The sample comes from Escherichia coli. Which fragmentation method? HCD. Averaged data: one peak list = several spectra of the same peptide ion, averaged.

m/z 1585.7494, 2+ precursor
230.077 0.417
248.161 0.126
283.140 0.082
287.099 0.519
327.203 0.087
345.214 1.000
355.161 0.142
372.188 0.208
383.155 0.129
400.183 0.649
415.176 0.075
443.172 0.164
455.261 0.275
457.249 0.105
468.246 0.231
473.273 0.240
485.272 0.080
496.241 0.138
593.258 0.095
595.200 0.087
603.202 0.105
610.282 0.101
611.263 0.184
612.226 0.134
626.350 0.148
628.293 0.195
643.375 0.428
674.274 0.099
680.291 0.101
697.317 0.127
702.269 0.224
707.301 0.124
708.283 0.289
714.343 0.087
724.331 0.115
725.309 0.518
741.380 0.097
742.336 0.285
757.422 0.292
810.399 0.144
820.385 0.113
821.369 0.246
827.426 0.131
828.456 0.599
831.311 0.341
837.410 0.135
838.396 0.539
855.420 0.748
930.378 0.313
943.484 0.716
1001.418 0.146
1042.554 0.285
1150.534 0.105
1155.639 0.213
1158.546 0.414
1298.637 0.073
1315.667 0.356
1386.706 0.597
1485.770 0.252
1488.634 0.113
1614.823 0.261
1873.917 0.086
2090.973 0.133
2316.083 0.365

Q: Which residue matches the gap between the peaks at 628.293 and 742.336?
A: The distance between the peaks is 114.043, which fits the residue mass of asparagine (N), 114.043.

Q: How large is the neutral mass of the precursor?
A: First m/z − 1.00728, then × 2: 3169.484 Da.

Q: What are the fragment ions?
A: [(248.161, "y2 +TK"), (345.214, "y3 +P"), (473.273, "y4 +Q"), (643.375, "y6 +GI"), (757.422, "y7 +N"), (828.456, "y8 +A"), (943.484, "y9 +D"), (1042.554, "y10 +V"), (1155.639, "y11 +L"), (1315.667, "y12 +C[+57.0215]"), (1386.706, "y13 +A"), (1485.770, "y14 +V"), (1614.823, "y15 +E"), (1873.917, "y17 +C[+57.0215]V"), (2090.973, "y19 +GC[+57.0215]"), (2316.083, "y21 +PQ"), (1158.546, "y21 2+"), (230.077, "b2 +ND"), (287.099, "b3 +G"), (400.183, "b4 +L"), (628.293, "b6 +ID"), (742.336, "b7 +N"), (855.420, "b8 +L"), (327.203, "y3-H2O"), (455.261, "y4-H2O"), (626.350, "y6-NH3"), (1298.637, "y12-NH3"), (383.155, "b4-NH3"), (496.241, "b5-NH3"), (610.282, "b6-H2O"), (611.263, "b6-NH3"), (724.331, "b7-H2O"), (725.309, "b7-NH3"), (837.410, "b8-H2O"), (838.396, "b8-NH3"), (372.188, "a4"), (714.343, "a7"), (827.426, "a8"), (283.140, "internal-PQG"), (443.172, "internal-PQGC[+57.0215]"), (603.202, "internal-PQGC[+57.0215]C[+57.0215]"), (702.269, "internal-PQGC[+57.0215]C[+57.0215]V")]

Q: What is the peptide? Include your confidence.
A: {"NDGLIDNLPQGC[+57.0215]C[+57.0215]VEVAC[+57.0215]LVDANGIQPTK": "secure, 99%"}

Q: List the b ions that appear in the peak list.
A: b2, b3, b4, b6, b7 and b8.

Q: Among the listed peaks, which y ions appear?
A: y2, y3, y4, y6, y7, y8, y9, y10, y11, y12, y13, y14, y15, y17, y19 and y21.

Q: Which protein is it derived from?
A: Alpha-galactosidase (melA, P06720), residues 349 to 377.